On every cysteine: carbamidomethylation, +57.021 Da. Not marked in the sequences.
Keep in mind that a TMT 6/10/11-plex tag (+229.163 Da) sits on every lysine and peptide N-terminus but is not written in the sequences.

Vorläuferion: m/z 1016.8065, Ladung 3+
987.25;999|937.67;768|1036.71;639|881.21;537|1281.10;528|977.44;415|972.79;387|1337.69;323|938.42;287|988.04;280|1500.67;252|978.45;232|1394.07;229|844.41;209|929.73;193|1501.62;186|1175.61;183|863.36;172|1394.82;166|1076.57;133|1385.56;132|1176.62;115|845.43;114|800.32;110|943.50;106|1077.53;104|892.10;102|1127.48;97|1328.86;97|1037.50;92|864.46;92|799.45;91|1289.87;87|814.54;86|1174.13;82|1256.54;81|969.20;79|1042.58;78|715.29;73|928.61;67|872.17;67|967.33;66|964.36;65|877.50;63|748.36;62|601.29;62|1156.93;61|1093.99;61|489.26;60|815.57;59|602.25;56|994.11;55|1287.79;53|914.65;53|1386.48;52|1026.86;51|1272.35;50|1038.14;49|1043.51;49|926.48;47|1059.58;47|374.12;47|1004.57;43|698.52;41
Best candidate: GSTEGSESYEEDPYLVVNPNYLLED
P(correct): 90%
Chemical formula: C131[13C]4H199N28[15N]O51
Mass error: +0.1 ppm
Intensity explained: 57%
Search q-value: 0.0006
Protein's organism: Homo sapiens
Neutral mass: 3047.398 Da
Marked peaks: 489.26 -> y4, 863.36 -> y7, 977.44 -> y8, 1076.57 -> y9, 1175.61 -> y10, 374.12 -> b2, 877.50 -> b7, 964.36 -> b8, 1127.48 -> b9, 1256.54 -> b10, 1385.56 -> b11, 1500.67 -> b12, 799.45 -> b13^2, 881.21 -> b14^2, 937.67 -> b15^2, 987.25 -> b16^2, 1036.71 -> b17^2, 1394.07 -> b23^2, 1059.58 -> y9-NH3, 928.61 -> b15-H2O^2, 864.46 -> y7 isotope, 978.45 -> y8 isotope, 1077.53 -> y9 isotope, 1176.62 -> y10 isotope, 1386.48 -> b11 isotope, 1501.62 -> b12 isotope

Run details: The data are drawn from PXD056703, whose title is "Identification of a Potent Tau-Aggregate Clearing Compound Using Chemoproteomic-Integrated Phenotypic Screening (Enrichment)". Origin (species): Homo sapiens. Experimental condition: strain: SH-SY5Y; material: cell lysate; extract: streptavidin enrichment of probe-labelled proteins. The sample was digested using trypsin. Note that the data were acquired on Orbitrap Fusion Lumos with CID fragmentation. Fragments were measured at unit resolution, so match them within 0.5 m/z.